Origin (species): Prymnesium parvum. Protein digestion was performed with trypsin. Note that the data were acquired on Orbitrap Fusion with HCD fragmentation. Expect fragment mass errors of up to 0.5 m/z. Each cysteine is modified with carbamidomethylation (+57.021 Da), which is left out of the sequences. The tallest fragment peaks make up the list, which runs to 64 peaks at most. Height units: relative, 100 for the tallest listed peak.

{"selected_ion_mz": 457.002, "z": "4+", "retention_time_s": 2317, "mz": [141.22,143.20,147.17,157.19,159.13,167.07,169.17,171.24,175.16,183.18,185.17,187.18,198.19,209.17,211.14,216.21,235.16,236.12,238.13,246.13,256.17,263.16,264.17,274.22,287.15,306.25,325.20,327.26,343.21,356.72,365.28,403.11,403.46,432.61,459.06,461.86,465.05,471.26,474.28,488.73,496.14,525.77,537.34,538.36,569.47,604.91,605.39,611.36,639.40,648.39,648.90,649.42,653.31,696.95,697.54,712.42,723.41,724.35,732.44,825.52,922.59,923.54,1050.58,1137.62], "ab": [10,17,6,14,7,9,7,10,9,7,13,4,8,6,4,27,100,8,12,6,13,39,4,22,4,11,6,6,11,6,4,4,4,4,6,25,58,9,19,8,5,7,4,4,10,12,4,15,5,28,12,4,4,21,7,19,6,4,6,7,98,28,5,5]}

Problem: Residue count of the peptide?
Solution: Residue count: 17.

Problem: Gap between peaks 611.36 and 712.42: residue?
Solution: The peaks are 101.06 apart, matching threonine (T) with residue mass 101.05.

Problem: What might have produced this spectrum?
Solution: VYVAPSASKPITHAEVR
Confidence: firm
Other contenders: none

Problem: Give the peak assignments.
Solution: a2+ 235.16; y8+ 922.59; y13+++ 465.05; b2+ 263.16; y12++ 648.39; y8+ isotope 923.54; y8++ 461.86; y2+ 274.22; y13++ 696.95; y6+ 712.42; y4+ 474.28; y5+ 611.36; y1-H2O+ 157.19; y2-H2O+ 256.17; y11++ 604.91; y5++ 306.25; y10++ 569.47; y1+ 175.16; y14+++ 488.73; y7+ 825.52; y9++ 525.77; y6++ 356.72; y14++ 732.44; y14-H2O++ 723.41; y10+ 1137.62; y9+ 1050.58; y12-H2O++ 639.40; y3+ 403.11